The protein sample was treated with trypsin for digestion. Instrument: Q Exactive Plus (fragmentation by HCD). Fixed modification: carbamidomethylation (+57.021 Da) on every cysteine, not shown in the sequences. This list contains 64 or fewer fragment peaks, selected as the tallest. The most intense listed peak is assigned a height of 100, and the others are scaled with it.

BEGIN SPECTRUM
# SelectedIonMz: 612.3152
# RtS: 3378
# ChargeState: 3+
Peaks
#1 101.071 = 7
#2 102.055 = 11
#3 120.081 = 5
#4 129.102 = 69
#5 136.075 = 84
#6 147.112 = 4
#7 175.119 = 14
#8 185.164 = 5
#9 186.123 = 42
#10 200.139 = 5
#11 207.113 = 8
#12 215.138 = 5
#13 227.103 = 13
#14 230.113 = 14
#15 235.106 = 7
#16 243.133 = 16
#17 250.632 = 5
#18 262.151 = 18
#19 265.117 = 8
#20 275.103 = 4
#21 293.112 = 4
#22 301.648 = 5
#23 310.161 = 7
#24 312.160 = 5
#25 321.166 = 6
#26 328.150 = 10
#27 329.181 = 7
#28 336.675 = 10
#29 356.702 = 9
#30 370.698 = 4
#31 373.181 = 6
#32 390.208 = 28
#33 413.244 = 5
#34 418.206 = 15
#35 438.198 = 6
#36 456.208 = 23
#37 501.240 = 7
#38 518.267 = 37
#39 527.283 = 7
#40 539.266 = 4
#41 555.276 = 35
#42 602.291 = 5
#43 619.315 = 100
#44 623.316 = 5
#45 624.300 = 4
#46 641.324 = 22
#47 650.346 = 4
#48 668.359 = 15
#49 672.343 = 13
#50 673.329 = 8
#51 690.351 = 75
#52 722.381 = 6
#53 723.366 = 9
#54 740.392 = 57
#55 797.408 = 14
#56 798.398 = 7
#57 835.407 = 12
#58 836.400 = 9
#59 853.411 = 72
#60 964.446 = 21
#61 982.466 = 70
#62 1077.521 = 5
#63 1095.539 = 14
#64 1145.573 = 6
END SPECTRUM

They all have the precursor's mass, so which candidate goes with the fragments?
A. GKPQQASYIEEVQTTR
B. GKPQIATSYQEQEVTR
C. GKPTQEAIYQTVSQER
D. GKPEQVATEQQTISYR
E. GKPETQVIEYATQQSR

Option: E; peptide: GKPETQVIEYATQQSR.

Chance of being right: 0.99
Assignments:
mz,ion
619.315,y(5)+
136.075,immonium Y
690.351,y(6)+
853.411,y(7)+
982.466,y(8)+
740.392,b(7)+
186.123,b(2)+
518.267,y(4)+
555.276,internal PETQV
390.208,y(3)+
456.208,internal PETQ
641.324,b(6)+
964.446,y(8)-H2O+
262.151,y(2)+
243.133,internal IE
668.359,internal PETQVI
418.206,y(7)-H2O++
175.119,y(1)+
1095.539,y(9)+
230.113,internal TQ
227.103,internal PE
672.343,y(6)-H2O+
835.407,y(7)-H2O+
102.055,immonium E
336.675,y(6)-H2O++
328.150,internal PET
723.366,b(13)++
207.113,internal YA-CO
265.117,internal EY-CO
673.329,y(6)-NH3+
310.161,y(5)++
101.071,immonium Q
235.106,internal YA
329.181,internal TQV
501.240,y(4)-NH3+
373.181,y(3)-NH3+
1145.573,b(10)+
722.381,b(7)-H2O+
321.166,b(6)++
602.291,y(5)-NH3+
301.648,y(5)-NH3++
623.316,b(6)-H2O+
215.138,internal IE-CO
1077.521,y(9)-H2O+
250.632,y(4)-H2O++
312.160,b(6)-H2O++
624.300,b(6)-NH3+
370.698,b(7)++
293.112,internal EY
539.266,y(9)-H2O++
275.103,internal EY-H2O